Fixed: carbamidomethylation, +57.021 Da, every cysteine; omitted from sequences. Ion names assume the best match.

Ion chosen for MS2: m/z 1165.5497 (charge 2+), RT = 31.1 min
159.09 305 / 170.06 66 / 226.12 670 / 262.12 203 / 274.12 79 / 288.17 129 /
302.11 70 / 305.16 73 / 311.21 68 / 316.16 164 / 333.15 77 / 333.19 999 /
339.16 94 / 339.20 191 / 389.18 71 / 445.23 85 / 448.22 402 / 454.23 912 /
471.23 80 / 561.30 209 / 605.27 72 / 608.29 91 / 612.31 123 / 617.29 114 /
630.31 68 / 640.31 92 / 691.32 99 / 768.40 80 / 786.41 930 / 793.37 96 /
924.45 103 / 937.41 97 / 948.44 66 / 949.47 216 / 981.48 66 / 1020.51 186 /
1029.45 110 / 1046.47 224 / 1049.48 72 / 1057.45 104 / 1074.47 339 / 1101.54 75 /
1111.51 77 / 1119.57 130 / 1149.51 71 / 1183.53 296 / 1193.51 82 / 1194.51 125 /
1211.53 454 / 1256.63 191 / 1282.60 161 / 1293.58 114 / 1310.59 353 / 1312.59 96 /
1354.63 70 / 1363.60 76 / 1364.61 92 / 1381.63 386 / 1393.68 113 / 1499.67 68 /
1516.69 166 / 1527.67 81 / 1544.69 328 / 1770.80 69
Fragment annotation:
- 333.19: y2 +WK
- 448.22: y3 +D
- 561.30: y4 +I
- 786.41: y6 +PQ
- 949.47: y7 +Y
- 1020.51: y8 +A
- 1119.57: y9 +V
- 1256.63: y10 +H
- 1393.68: y11 +H
- 262.12: b3 +FGG
- 333.15: b4 +A
- 605.27: b7 +TGN
- 937.41: b10 +FNA
- 1074.47: b11 +H
- 1211.53: b12 +H
- 1310.59: b13 +V
- 1381.63: b14 +A
- 691.32: b14^2
- 1544.69: b15 +Y
- 316.16: y2-NH3
- 768.40: y6-H2O
- 1057.45: b11-NH3
- 1193.51: b12-H2O
- 1194.51: b12-NH3
- 1293.58: b13-NH3
- 1364.61: b14-NH3
- 1527.67: b15-NH3
- 305.16: a4
- 1046.47: a11
- 1183.53: a12
- 1282.60: a13
- 1516.69: a15
- 226.12: PQ internal
- 274.12: DW-CO internal
- 302.11: DW internal
- 339.20: PQI internal
- 389.18: YPQ internal
- 445.23: AHHV internal
- 454.23: PQID internal
- 471.23: HVAY internal
- 640.31: PQIDW internal
- 159.09: imm(W)
Candidate peptides:
1) FGGATGNFNAHHVAYPQIDWK, 0.99
Molecular formula: C108H148N30O29; Error: -7.7 ppm; Explained intensity: 84%; Protein: Adenylosuccinate lyase (Fjoh_5015, A5F9V7); Residues: 206-226; Organism: Flavobacterium johnsoniae; Observed mass: 2329.085 Da; Order not fixed by the main ion series: F1-G3, T5-N7, F8-A10, P16-Q17, W20-K21

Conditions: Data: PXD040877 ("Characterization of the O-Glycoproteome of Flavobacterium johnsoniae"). The sample was sourced from Flavobacterium johnsoniae UW101. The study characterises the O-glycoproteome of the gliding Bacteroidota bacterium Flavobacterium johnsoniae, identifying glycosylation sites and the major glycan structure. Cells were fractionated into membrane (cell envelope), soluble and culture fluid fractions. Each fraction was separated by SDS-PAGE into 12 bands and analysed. Conditions of this sample: strain: UW101; material: soluble fraction; extract: SDS-PAGE gel bands, trypsin digest. Digest: trypsin. The peptides were measured on Orbitrap Fusion Lumos.